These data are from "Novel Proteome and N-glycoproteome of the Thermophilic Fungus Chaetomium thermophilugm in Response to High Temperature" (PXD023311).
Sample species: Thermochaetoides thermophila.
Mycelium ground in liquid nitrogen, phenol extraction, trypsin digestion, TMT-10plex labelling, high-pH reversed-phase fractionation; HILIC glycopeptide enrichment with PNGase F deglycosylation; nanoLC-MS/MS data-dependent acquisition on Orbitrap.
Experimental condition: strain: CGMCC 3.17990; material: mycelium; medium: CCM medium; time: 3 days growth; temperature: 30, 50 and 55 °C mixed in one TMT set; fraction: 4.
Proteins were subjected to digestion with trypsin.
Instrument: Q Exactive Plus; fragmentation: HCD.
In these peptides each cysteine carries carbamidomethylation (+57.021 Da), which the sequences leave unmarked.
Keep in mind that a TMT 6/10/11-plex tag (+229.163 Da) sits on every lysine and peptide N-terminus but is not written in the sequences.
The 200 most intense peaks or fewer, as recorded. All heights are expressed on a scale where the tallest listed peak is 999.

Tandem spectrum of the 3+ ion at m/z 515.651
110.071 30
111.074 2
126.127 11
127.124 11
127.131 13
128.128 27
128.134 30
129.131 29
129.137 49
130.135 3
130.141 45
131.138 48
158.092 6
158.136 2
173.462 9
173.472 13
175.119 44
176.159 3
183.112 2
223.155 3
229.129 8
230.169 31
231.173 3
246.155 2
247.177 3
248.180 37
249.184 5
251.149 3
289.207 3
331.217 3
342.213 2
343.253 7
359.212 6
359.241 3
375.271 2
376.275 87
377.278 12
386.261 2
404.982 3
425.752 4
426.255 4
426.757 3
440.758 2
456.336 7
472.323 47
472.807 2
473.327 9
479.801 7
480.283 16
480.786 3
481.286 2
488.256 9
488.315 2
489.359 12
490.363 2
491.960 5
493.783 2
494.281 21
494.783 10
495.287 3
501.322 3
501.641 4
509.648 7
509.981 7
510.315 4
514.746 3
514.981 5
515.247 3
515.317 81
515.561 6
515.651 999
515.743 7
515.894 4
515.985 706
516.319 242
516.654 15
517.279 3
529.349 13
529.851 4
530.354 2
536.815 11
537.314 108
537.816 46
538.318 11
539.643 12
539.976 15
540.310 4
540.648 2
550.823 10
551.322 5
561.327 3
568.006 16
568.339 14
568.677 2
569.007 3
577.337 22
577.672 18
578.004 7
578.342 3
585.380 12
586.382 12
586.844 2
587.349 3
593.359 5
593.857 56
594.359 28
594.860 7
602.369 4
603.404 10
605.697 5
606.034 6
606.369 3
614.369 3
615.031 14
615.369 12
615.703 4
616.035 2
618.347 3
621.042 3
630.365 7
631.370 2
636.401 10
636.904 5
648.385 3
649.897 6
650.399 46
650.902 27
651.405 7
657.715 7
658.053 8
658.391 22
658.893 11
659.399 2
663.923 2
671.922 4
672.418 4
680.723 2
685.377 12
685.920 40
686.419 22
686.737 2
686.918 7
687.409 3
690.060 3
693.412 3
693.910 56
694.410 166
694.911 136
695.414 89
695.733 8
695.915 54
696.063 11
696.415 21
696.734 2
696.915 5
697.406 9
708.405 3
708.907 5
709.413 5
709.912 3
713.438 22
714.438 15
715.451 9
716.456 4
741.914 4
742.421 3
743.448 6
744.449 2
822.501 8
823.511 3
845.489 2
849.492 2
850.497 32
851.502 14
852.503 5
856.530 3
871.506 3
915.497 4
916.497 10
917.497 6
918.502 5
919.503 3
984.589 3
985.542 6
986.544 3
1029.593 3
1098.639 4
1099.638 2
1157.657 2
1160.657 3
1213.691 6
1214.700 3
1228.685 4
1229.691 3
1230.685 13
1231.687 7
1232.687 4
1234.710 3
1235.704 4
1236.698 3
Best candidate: EELKDLLAR
P(correct): 99%
Modified residues: only the fixed ones
Formula: C63[13C]8H123N15[15N]2O20
Intensity explained: 64%
Bonds covered: 8 of 8
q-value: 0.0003
Source protein: [acyl-carrier-protein] S-malonyltransferase (CTHT_0045090, G0S9A1)
Position in protein: 341-349
Protein's organism: Chaetomium thermophilum
Order not fixed by the main ion series: none
Labelled peaks:
  175.119 y1
  246.155 y2
  359.241 y3
  472.323 y4
  587.349 y5
  472.807 y6^2+
  529.349 y7^2+
  359.212 b1
  488.256 b2
  479.801 b4^2+
  537.314 b5^2+
  593.857 b6^2+
  650.399 b7^2+
  685.920 b8^2+
  158.092 y1-NH3
  229.129 y2-NH3
  342.213 y3-NH3
  331.217 a1
  509.648 prec-H2O^3+
  515.651 prec^3+
  230.169 tag ion
  126.127 reporter ion
  127.124 reporter ion
  127.131 reporter ion
  128.128 reporter ion
  128.134 reporter ion
  129.131 reporter ion
  129.137 reporter ion
  130.135 reporter ion
  130.141 reporter ion
  131.138 reporter ion
  231.173 tag ion iso1
  473.327 y4 iso1
  509.981 prec-H2O^3+ iso1
  510.315 prec-H2O^3+ iso2
  515.985 prec^3+ iso1
  516.319 prec^3+ iso2
  516.654 prec^3+ iso3
  529.851 y7^2+ iso1
  530.354 y7^2+ iso2
  537.816 b5^2+ iso1
  538.318 b5^2+ iso2
  594.359 b6^2+ iso1
  594.860 b6^2+ iso2
  650.902 b7^2+ iso1
  651.405 b7^2+ iso2
  686.419 b8^2+ iso1
  686.918 b8^2+ iso2